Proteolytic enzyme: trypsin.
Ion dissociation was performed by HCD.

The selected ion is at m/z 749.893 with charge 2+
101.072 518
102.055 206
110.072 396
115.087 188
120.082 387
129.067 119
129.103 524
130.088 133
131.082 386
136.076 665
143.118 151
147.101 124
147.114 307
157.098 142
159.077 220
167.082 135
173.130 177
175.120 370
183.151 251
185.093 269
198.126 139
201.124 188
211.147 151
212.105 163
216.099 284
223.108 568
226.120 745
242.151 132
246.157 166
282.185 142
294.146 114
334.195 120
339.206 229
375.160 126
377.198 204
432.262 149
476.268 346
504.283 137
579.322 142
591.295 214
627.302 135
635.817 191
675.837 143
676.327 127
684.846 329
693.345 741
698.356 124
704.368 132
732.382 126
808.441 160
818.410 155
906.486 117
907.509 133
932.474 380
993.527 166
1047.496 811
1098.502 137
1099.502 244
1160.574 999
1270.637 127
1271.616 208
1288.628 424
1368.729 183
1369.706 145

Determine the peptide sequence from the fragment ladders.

The precursor has m/z 749.893 and charge 2+, which gives a neutral mass of 1497.771 Da.

Stepping through the y ions from the C-terminus, beginning from water plus a proton (19.018):
y1 175.120: +156.102 = R
y2 246.157: +71.037 = A
y3 377.198: +131.041 = M
y4 476.268: +99.070 = V
y5 591.295: +115.027 = D
y6 704.368: +113.073 = L/I
y7 818.410: +114.042 = N
y9 1047.496: +229.086 = a gap (could be D + N, in either order)
y10 1160.574: +113.078 = L/I
y11 1288.628: +128.054 = Q
Taking the last y ion from MH+ leaves 210.15 = a gap (could be L/I + P, in either order)

Take a proton (1.007) as the start and read the b series from the N-terminus:
b2 211.147: +210.140 = a gap (could be L/I + P, in either order)
b3 339.206: +128.059 = Q

Sequence with mass gaps: [gap 210.140]QL[gap 229.086]NLDVMAR. Mass does not tell L from I, so L stands for either.

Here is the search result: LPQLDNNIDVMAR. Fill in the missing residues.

- LP: calculated 210.137, observed 210.140
- DN: calculated 229.070, observed 229.086
Total: 1497.761 Da calculated, 1497.771 Da from the precursor.

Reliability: firm, 99%
Labelled peaks: {"y10": 1160.574, "y9": 1047.496, "y12^2+": 693.345, "imm Q": 101.072, "y11": 1288.628, "y8": 932.474, "y1": 175.120, "y4": 476.268, "a2": 183.151, "b3": 339.206, "y5": 591.295, "y11-NH3": 1271.616, "y3": 377.198, "y11-H2O^2+": 635.817, "y2": 246.157, "y7": 818.410, "b2": 211.147, "y6": 704.368, "y11-H2O": 1270.637}